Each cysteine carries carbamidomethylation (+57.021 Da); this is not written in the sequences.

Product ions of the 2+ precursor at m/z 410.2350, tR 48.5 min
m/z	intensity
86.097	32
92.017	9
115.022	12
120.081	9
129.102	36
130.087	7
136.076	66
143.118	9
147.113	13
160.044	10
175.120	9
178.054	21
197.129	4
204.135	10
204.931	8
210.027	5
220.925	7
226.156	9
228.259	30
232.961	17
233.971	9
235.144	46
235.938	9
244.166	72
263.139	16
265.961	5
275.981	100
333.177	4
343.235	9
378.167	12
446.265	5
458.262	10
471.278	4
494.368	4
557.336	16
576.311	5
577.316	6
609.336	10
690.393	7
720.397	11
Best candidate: VYVDVPK - 0.99
Mods: none; Calculated monoisotopic mass: 818.4538 Da; Precursor mass error: +2.0 ppm; Cleavages seen: 6 of 6; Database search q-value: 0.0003; Neutral mass: 818.455 Da
Peak annotations:
ion	m/z
y2	244.166
immonium Y	136.076
a2	235.144
y1-H2O	129.102
y5	557.336
b2	263.139
y1	147.113
int(YVD)	378.167
y6	720.397
y4	458.262
y3	343.235
y2-H2O	226.156
y1-NH3	130.087
b5	576.311

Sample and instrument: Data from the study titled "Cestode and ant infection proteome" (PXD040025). The sample was prepared from Temnothorax nylanderi. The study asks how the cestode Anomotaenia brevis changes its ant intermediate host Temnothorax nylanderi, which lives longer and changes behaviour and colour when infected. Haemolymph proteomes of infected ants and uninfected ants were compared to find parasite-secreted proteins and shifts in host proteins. Proteolytic enzyme: trypsin. MS instrument: Q Exactive HF | fragmentation: HCD.